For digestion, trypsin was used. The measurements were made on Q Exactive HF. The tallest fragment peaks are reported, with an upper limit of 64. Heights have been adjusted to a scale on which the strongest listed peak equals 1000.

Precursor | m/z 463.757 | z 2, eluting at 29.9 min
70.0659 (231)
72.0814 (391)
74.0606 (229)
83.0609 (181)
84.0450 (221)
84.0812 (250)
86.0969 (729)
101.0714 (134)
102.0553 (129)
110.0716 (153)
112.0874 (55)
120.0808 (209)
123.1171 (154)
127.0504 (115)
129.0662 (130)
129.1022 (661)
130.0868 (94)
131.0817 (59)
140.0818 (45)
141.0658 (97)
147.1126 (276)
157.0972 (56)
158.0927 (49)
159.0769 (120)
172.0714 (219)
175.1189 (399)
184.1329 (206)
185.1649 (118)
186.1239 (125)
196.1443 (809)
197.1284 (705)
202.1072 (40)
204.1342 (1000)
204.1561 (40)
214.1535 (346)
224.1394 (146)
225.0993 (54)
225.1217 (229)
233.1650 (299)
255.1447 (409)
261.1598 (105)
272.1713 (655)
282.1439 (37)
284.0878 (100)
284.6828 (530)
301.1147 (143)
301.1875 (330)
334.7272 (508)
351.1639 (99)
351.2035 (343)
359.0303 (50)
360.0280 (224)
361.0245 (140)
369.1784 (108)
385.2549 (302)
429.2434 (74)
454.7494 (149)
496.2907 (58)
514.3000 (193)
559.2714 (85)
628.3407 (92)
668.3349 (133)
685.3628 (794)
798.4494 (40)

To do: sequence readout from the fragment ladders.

The neutral mass of the precursor (m/z 463.757, 2+) is 925.499 Da.

From a start of water plus a proton (19.018), the y ions read from the C-terminal end:
y1 175.1189: +156.1011 = R
y2 272.1713: +97.0524 = P
y3 385.2549: +113.0836 = L/I
y4 514.3000: +129.0451 = E
y5 628.3407: +114.0407 = N
y6 685.3628: +57.0221 = G
y7 798.4494: +113.0866 = L/I
Delta (MH+ - last y): 128.06 = Q

The matching sequence is QLGNELPR, which has a calculated mass of 925.498 Da. The steps do not tell L from I, so the letters chosen there are not shown by the ladders.

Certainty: 99%
Peak assignments:
mz,ion
685.3628,y6
86.0969,immonium L/I
272.1713,y2
255.1447,y2-NH3
175.1189,y1
214.1535,a2
385.2549,y3
70.0659,immonium P
225.1217,b2-NH3
84.0450,immonium E-H2O
514.3000,y4
454.7494,prec-H2O²⁺
224.1394,b2-H2O
301.1147,int GNE
101.0714,a1
668.3349,y6-NH3
102.0553,immonium E
628.3407,y5
496.2907,y4-H2O
112.0874,immonium R-NH3
158.0927,y1-NH3
798.4494,y7
282.1439,b3-NH3